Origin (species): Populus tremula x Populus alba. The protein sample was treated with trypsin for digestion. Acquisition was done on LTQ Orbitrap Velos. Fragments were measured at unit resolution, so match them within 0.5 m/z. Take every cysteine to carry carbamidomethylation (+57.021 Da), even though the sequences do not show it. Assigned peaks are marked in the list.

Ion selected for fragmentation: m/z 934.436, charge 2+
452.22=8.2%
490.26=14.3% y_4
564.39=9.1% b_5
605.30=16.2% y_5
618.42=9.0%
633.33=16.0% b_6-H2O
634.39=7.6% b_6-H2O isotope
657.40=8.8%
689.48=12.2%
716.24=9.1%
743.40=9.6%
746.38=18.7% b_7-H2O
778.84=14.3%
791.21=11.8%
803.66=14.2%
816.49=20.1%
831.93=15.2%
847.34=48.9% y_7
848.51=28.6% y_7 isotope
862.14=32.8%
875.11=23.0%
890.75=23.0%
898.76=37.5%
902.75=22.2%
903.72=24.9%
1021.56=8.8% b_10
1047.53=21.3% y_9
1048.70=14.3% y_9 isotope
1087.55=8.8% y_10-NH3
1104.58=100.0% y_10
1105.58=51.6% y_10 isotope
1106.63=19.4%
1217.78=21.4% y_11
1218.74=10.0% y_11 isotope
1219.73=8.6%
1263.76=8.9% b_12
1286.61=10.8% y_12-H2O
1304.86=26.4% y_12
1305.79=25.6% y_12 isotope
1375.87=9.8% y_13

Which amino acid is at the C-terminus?
Arginine, i.e. R.

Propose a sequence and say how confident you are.
YLSEASLGEANQDSIDR
Probability: 0.99

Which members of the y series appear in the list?
y4, y5, y7, y9, y10, y11, y12 and y13.

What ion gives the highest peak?
Ion y_10 is the peak at m/z 1104.58: the last 10 residues (GEANQDSIDR), charge 1+.

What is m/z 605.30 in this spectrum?
The identity of the m/z 605.30 peak is y_5: the last 5 residues (DSIDR), charge 1+.